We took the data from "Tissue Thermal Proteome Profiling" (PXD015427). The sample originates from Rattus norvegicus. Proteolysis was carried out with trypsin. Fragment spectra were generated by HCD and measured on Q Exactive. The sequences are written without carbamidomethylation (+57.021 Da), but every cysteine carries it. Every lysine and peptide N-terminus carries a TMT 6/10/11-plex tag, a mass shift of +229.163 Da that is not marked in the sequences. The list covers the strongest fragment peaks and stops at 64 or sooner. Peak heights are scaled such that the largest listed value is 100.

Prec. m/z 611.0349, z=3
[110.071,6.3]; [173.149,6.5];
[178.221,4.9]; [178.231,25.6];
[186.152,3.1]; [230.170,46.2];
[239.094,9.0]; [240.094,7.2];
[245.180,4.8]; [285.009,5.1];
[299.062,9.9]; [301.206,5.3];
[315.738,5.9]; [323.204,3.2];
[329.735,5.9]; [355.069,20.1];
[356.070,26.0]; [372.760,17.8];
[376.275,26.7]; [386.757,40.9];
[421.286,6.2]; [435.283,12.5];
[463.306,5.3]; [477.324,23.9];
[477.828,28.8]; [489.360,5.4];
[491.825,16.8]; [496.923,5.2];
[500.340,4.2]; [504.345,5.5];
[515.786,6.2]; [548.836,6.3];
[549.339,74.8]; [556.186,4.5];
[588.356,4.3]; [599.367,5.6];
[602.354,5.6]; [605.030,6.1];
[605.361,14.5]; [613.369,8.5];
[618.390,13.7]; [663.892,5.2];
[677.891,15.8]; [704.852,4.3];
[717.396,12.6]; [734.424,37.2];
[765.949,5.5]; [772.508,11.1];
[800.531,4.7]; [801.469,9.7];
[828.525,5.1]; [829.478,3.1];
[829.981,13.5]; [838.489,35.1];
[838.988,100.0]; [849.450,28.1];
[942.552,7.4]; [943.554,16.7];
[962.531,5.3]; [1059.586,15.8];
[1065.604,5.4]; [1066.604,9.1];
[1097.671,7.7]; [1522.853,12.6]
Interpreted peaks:
ion	m/z
y1+ +K	376.275
y2+ +T	477.324
y4+ +QE	734.424
y5+ +D	849.450
y6+ +L	962.531
y7+ +P	1059.586
y9++ +KN	765.949
b1+ +A	301.206
b2++ +K	329.735
b3+ +N	772.508
b3++	386.757
b4++ +P	435.283
b5++ +L	491.825
b6+ +D	1097.671
b6++	549.339
b7++ +Q	613.369
b8++ +E	677.891
y3-H2O+	588.356
y4-NH3+	717.396
parent-H2O+++	605.030
parent-NH3+++	605.361
tag ion	230.170
Top candidate: AKNPLDQETK
Probability correct: 99%
Elemental formula: C72[13C]12H142N17[15N]3O24; Theoretical neutral mass: 1830.0819 Da; Bond coverage: 9 of 9; Species: Rattus norvegicus; Order taken from the database: none